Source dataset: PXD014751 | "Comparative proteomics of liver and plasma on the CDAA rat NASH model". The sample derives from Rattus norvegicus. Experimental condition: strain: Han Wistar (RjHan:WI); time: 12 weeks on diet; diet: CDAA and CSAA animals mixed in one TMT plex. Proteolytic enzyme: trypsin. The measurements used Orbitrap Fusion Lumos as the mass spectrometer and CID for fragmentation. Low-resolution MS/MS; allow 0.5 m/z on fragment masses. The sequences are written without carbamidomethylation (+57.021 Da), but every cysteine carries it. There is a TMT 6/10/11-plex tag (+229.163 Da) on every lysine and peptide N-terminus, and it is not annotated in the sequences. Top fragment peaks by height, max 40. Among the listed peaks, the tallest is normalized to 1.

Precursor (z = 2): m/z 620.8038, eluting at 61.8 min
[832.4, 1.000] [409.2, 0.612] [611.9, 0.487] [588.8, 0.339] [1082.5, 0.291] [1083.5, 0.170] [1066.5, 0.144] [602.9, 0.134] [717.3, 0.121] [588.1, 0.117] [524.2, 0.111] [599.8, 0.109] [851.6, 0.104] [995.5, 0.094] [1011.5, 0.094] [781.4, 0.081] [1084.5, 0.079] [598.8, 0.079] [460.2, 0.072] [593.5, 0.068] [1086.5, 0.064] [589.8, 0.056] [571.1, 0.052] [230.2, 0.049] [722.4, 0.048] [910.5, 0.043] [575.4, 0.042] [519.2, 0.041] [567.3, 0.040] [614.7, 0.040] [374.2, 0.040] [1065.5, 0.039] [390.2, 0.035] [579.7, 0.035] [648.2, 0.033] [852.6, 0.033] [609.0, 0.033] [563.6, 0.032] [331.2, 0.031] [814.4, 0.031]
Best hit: TEQEDYAR
Match probability: 0.99
Modifications: only the fixed ones; Calculated mass: 1239.5934 Da; Precursor mass error: -0.3 ppm; Matched intensity: 55%; Bond coverage: 6 of 7; Stretches of unproven order: Q3-E4
Ion assignments: 409.2 is y3 +YAR, 524.2 is y4 +D, 781.4 is y6 +QE, 910.5 is y7 +E, 331.2 is b1 +T, 460.2 is b2 +E, 717.3 is b4 +QE, 832.4 is b5 +D, 995.5 is b6 +Y, 1066.5 is b7 +A, 814.4 is b5-18, 611.9 is precursor-18^2+